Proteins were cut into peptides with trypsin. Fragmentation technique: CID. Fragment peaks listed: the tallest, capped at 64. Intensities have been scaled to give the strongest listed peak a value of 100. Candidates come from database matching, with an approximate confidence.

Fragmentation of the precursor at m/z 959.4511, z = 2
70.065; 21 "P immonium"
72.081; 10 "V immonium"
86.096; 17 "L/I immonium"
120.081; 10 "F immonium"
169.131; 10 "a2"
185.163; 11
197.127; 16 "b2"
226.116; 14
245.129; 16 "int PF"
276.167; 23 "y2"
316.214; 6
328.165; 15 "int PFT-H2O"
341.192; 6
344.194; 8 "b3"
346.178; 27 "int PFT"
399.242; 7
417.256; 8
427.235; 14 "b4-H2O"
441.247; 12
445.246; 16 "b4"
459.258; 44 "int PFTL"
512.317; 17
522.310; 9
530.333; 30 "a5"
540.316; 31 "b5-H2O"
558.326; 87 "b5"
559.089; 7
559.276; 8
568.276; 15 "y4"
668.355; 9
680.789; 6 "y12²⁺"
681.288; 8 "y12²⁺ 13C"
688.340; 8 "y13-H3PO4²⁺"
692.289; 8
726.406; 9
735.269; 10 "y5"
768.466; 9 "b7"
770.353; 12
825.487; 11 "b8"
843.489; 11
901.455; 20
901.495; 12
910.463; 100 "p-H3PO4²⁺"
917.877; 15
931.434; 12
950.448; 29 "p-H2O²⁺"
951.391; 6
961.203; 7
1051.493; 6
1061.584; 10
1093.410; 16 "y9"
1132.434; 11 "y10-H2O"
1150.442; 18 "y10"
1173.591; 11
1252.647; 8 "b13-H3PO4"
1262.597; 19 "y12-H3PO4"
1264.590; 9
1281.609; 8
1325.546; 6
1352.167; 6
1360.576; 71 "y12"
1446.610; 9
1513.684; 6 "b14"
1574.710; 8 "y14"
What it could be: {"VPFTLPLGPSSSS(ph)YETR": "75%", "VPFTLPLGPSS(ph)SSYETR": "5%", "VPFTLPLGPSSS(ph)SYETR": "5%"}
Precursor neutral mass: 1916.888 Da